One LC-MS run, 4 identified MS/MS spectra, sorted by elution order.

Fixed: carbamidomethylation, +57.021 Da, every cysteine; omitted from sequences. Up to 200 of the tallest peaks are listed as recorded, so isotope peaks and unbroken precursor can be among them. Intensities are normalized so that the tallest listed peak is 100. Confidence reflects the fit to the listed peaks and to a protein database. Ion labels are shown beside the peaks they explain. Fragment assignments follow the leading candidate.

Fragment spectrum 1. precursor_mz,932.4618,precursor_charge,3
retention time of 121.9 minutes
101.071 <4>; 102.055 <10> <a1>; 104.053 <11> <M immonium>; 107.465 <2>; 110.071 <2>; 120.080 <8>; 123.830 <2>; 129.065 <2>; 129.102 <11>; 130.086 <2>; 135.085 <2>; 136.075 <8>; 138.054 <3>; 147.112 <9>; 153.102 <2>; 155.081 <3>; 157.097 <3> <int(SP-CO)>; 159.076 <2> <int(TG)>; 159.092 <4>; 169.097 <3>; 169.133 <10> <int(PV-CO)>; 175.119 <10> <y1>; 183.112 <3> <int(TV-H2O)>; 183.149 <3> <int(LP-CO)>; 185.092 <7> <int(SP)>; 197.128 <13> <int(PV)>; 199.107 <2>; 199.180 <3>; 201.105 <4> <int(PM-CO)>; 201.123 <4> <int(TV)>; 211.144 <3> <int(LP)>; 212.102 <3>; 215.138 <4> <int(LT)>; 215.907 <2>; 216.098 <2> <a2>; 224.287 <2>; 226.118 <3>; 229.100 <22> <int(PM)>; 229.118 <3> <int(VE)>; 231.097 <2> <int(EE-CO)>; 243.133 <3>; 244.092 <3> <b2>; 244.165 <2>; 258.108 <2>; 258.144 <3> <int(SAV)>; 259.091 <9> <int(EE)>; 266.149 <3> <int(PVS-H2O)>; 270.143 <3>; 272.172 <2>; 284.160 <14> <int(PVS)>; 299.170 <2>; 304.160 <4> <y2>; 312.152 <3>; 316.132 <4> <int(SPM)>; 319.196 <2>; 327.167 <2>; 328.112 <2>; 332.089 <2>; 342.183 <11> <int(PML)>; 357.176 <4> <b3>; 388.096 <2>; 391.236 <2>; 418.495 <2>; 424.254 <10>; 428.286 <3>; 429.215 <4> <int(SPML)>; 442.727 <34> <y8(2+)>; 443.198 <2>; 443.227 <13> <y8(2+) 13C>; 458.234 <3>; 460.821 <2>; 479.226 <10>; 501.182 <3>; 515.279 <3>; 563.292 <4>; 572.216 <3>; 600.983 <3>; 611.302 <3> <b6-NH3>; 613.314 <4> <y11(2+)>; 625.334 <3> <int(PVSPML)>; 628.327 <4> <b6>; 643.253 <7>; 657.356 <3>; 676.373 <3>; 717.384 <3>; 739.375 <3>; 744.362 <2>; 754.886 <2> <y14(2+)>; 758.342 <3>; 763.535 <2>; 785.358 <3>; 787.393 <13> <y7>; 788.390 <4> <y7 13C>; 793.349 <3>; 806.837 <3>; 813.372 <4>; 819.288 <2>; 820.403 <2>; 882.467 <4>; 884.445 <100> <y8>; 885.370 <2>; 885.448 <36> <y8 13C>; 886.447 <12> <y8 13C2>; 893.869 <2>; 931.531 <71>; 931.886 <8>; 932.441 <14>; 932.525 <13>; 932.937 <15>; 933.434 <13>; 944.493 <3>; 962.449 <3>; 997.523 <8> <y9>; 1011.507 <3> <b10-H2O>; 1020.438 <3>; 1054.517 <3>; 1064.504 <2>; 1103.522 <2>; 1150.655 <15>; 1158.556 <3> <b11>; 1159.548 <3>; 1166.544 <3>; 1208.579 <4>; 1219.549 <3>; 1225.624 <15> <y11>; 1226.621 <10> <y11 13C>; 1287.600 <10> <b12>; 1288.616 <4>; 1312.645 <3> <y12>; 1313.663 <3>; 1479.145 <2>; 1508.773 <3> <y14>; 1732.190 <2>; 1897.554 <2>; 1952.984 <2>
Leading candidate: ENLTGINSTVEEPVSPMLPPSAVEER - probable
Theoretical neutral mass: 2794.3695 Da
Matched intensity: 53%
Bond coverage: 12 of 25
From protein: RE1-silencing transcription factor (REST, Q13127)

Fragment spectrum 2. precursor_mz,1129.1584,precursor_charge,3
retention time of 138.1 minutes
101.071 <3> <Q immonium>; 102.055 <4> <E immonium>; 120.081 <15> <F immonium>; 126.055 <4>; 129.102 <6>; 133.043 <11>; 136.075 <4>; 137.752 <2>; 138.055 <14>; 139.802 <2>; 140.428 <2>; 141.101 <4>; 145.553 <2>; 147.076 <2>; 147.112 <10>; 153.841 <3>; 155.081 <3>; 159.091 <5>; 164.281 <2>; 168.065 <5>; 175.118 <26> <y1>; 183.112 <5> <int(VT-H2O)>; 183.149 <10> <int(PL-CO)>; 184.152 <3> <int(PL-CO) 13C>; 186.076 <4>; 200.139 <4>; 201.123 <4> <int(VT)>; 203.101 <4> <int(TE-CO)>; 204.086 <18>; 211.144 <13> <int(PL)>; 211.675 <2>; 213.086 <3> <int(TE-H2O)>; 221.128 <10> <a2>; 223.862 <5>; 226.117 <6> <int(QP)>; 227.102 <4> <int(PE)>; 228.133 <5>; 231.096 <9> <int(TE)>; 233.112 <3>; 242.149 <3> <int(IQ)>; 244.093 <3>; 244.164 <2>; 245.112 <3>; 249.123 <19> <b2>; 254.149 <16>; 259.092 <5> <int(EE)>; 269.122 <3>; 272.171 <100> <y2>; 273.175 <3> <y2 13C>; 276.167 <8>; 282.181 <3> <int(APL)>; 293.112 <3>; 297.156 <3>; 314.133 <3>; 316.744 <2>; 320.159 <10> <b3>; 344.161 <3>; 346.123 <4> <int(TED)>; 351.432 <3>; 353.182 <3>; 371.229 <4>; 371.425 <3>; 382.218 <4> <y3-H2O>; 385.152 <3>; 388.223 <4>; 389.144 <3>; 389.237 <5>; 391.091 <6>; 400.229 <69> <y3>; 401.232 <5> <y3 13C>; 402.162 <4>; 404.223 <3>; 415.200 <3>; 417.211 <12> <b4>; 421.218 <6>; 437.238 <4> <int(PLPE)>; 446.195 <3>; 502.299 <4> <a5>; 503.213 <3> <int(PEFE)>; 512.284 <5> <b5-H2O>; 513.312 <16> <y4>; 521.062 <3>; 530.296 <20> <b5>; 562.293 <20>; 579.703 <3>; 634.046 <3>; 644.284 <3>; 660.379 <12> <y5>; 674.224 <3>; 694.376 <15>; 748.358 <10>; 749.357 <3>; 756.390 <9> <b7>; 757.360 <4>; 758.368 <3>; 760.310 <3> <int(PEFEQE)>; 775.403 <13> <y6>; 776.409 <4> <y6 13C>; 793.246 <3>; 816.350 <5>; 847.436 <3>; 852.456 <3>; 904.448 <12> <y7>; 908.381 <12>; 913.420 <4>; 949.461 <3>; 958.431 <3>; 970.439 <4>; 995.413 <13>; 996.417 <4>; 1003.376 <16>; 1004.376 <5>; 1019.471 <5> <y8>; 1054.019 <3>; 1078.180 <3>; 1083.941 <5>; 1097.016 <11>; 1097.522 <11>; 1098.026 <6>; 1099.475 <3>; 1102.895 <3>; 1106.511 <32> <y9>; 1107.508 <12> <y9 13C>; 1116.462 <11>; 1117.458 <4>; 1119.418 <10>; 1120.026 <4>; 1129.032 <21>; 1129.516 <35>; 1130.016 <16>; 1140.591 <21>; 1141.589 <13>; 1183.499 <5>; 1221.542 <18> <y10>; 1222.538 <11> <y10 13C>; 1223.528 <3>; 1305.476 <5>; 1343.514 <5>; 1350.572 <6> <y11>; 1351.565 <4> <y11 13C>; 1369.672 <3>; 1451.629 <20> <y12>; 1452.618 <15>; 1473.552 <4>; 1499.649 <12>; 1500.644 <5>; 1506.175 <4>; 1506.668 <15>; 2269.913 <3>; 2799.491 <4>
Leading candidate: TFAPLPEFEQEEDDGEVTEDSDEDFIQPR with an M+1 precursor - probable
Theoretical neutral mass: 3383.4477 Da
Matched intensity: 47%
Bond coverage: 17 of 28
From protein: E3 ubiquitin-protein ligase TRIM33 (TRIM33, Q9UPN9)

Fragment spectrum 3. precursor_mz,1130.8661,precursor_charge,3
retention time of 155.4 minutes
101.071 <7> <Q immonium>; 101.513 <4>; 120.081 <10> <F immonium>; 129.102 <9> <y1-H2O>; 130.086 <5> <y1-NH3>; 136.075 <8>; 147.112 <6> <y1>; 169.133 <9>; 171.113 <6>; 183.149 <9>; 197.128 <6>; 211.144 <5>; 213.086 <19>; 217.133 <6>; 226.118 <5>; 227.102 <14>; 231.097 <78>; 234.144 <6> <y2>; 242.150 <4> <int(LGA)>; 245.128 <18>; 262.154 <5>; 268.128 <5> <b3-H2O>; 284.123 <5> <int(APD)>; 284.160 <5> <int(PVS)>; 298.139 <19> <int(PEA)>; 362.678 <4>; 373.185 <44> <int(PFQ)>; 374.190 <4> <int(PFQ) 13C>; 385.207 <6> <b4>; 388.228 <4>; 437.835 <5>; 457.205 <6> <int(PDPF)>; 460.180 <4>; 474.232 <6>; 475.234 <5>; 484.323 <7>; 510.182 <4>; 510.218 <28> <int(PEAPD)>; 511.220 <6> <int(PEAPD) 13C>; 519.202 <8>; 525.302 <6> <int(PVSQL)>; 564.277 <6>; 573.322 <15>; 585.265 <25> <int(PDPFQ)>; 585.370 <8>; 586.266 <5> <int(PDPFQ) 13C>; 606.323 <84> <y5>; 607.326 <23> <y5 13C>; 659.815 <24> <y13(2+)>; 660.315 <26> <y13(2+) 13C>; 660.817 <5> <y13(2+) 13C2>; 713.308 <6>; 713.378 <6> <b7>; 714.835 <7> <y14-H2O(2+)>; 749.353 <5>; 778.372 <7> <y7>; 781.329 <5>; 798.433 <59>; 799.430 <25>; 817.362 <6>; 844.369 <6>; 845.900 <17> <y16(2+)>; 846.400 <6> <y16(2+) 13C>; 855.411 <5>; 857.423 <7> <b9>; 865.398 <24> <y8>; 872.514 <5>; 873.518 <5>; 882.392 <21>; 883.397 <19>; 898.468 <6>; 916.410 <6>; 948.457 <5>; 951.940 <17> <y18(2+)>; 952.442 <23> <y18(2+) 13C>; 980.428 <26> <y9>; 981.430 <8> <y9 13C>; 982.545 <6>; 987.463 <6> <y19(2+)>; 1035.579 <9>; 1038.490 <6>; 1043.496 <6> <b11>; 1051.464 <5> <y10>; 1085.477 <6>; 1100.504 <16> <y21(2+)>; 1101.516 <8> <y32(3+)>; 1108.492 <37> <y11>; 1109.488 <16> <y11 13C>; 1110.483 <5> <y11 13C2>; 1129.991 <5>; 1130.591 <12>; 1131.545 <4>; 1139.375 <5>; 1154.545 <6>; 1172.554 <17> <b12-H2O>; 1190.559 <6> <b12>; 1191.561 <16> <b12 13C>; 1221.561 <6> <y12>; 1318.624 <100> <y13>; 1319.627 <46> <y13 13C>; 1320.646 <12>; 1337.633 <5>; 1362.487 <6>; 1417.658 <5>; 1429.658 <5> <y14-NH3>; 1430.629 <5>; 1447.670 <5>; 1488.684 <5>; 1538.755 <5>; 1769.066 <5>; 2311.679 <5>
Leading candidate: STPVSQLGSADFPEAPDPFQPLGADSGDPFQSK with an M+1 precursor - probable
Theoretical neutral mass: 3388.5735 Da
Matched intensity: 59%
Bond coverage: 19 of 32
From protein: Epidermal growth factor receptor substrate 15-like 1 (EPS15L1, Q9UBC2)

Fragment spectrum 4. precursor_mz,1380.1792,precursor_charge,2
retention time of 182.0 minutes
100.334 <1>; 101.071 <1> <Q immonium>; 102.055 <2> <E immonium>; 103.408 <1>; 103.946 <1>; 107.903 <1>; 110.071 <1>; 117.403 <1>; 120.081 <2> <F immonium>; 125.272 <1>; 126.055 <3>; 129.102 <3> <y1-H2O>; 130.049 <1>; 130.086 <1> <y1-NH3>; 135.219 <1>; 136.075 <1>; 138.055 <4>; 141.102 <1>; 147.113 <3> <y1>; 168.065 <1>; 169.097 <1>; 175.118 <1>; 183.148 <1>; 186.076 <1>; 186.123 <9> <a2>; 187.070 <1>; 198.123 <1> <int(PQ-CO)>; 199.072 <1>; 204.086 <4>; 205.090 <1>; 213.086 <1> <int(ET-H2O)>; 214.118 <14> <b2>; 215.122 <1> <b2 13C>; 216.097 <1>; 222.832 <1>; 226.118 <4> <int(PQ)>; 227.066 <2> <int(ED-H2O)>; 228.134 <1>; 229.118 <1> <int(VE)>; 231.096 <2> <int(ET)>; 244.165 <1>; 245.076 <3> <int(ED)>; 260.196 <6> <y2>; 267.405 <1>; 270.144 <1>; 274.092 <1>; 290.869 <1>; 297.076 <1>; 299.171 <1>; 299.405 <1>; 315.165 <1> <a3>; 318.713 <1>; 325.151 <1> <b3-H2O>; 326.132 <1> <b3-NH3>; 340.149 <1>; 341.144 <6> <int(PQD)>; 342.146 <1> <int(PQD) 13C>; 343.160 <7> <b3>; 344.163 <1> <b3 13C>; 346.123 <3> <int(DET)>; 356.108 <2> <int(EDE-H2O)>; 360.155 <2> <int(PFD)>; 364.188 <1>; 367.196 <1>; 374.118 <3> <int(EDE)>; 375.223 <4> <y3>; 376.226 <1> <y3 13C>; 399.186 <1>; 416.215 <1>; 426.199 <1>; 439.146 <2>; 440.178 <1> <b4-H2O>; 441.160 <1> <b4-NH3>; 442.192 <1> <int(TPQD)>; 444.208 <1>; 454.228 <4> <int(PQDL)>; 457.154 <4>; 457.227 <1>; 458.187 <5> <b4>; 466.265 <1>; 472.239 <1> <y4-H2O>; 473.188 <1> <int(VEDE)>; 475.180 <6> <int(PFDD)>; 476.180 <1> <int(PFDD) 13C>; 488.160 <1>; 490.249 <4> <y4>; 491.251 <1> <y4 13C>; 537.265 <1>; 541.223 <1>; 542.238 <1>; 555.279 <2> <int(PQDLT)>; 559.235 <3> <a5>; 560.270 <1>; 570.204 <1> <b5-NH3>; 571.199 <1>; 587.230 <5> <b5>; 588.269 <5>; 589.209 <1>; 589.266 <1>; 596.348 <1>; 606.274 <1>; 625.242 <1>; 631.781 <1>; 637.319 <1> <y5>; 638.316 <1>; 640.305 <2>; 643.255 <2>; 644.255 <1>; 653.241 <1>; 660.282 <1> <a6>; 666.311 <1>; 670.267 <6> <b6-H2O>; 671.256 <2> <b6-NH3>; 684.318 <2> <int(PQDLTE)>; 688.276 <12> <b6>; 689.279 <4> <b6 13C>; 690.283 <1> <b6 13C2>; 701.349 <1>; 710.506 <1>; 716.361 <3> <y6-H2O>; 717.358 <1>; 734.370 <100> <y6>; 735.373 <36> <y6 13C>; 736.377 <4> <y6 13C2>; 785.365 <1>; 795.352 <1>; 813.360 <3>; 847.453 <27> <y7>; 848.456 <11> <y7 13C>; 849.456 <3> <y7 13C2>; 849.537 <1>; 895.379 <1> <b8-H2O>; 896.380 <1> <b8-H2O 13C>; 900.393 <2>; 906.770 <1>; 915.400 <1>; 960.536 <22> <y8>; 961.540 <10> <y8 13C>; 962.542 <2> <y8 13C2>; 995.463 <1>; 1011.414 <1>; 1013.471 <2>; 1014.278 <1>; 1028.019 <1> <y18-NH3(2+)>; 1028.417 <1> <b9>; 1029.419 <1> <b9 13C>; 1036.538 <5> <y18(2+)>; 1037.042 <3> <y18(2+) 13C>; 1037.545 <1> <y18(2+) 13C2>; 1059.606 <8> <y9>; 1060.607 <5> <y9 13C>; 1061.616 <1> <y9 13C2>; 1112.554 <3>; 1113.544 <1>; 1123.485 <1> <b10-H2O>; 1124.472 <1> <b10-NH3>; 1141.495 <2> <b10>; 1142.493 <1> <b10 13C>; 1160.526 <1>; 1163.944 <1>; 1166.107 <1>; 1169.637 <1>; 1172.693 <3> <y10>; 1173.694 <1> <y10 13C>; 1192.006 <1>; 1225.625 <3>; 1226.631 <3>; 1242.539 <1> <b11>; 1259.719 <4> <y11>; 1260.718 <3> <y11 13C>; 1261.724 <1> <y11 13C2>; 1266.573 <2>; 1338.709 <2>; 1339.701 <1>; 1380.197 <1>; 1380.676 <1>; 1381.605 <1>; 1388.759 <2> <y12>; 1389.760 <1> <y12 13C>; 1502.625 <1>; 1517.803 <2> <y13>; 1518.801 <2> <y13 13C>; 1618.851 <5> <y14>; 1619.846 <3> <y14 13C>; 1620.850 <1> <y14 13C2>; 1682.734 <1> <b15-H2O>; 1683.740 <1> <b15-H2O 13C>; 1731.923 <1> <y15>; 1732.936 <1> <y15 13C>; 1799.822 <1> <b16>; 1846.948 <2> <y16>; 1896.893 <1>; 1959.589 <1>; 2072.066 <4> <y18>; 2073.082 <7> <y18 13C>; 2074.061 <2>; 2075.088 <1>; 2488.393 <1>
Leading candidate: NVEDETPQDLTEESLVLLPFDDLK - confident
Theoretical neutral mass: 2758.3437 Da
Matched intensity: 81%
Bond coverage: 21 of 23
From protein: NF-kappa-B inhibitor epsilon (NFKBIE, O00221)

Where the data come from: Sample source (organism): Homo sapiens. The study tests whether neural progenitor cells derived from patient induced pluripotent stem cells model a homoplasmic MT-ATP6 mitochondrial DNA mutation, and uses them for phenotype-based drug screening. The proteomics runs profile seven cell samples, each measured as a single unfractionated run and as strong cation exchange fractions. Sample conditions: method: strong cation exchange fractionation; extract: strong cation exchange peptide fraction; fraction: SCX fraction 3. The proteins had been digested by trypsin. Fragmented using HCD.